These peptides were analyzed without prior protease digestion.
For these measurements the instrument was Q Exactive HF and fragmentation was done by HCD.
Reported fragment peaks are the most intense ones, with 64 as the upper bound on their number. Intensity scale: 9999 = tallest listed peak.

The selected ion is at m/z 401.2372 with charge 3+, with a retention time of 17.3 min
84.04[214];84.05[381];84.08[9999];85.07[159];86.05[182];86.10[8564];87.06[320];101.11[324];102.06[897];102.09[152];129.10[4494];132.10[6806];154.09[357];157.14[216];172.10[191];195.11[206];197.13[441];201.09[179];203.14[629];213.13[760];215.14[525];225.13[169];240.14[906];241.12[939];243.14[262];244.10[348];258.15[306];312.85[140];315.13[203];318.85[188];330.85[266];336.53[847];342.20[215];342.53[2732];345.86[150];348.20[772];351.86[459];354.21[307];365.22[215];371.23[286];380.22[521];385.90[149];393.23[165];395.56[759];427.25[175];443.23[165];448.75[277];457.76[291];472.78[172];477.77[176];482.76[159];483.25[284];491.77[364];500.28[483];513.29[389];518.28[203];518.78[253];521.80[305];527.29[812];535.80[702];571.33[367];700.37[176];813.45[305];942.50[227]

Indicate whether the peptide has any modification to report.
No, nothing to report.

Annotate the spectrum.
y1 +L 132.10; y2 +A 203.14; y8^2+ 472.78; b2 +KE 258.15; b3 +L 371.23; b4 +E 500.28; b9^2+ 535.80; y7-18 813.45; b2-18 240.14; b2-17 241.12; b3-17 354.21; b4-17 483.25; b7-17^2+ 427.25; b8-17^2+ 491.77; b9-17^2+ 527.29; a1 101.11; parent-17^3+ 395.56; int(EA) 201.09; int(EL-28) 215.14; int(EL-18) 225.13; int(EL) 243.14; int(NE) 244.10; int(NEA) 315.13; int(KNEA) 443.23; immonium E-18 84.05; immonium K-17 84.08; immonium L/I 86.10; immonium N 87.06; immonium E 102.06

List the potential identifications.
KELEKKNEAL (prob. 0.99)

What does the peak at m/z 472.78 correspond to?
m/z: 472.78 | Ion: y8^2+ | Description: the last 8 residues (LEKKNEAL), charge 2+

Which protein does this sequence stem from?
Cyclic AMP-dependent transcription factor ATF-4 (ATF4, P18848), residues 311 to 320.

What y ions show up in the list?
y1, y2 and y8.